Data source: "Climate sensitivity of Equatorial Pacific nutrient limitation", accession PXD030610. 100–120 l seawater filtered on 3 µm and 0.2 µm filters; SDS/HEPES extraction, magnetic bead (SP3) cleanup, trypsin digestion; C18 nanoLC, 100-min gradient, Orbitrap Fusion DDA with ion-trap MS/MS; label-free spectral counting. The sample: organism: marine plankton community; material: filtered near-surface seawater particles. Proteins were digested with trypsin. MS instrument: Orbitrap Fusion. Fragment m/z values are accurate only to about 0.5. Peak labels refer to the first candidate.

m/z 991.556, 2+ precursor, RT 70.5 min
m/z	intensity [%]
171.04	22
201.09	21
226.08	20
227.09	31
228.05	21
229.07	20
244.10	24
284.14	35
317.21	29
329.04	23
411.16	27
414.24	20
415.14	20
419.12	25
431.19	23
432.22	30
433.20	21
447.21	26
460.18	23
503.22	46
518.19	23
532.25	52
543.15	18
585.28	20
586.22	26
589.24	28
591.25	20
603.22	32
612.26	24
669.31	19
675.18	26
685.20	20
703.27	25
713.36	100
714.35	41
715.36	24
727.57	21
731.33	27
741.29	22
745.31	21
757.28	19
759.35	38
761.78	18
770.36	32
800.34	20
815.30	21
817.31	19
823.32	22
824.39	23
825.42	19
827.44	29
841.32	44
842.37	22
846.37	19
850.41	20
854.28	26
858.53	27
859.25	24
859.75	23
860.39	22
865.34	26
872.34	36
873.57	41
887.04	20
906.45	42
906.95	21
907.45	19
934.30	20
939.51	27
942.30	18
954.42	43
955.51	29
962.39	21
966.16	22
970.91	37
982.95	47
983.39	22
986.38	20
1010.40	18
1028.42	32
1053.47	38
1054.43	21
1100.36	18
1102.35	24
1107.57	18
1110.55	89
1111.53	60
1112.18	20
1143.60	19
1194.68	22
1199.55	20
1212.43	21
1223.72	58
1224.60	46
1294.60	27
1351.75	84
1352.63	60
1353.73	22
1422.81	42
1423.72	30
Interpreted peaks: y3 (317.21), y4 (432.22), y5 (503.22), y7 (713.36), y8 (841.32), y9 (954.42), y10 (1053.47), y11 (1110.55), y12 (1223.72), y12++ (612.26), y13 (1294.60), y14 (1351.75), y15 (1422.81), y18++ (906.45), b2 (171.04), b8 (759.35), b9 (872.34), b11 (1028.42), y8-NH3 (824.39), b8-H2O (741.29), b9-H2O (854.28), b11-H2O (1010.40), a5 (532.25), a8 (731.33), precursor-H2O++ (982.95), y7 M+1 (714.35), y8 M+1 (842.37), y9 M+1 (955.51), y10 M+1 (1054.43), y11 M+1 (1111.53), y12 M+1 (1224.60), y14 M+1 (1352.63), y15 M+1 (1423.72)
Leading candidate: IGPEYAGALGVLQPIADGLK
Estimated probability: 0.50
Runners-up: IGPEYAGALGVLQPLADGLK (0.50)
The I/L forms fit the peaks equally well.
Neutral mass: 1981.097 Da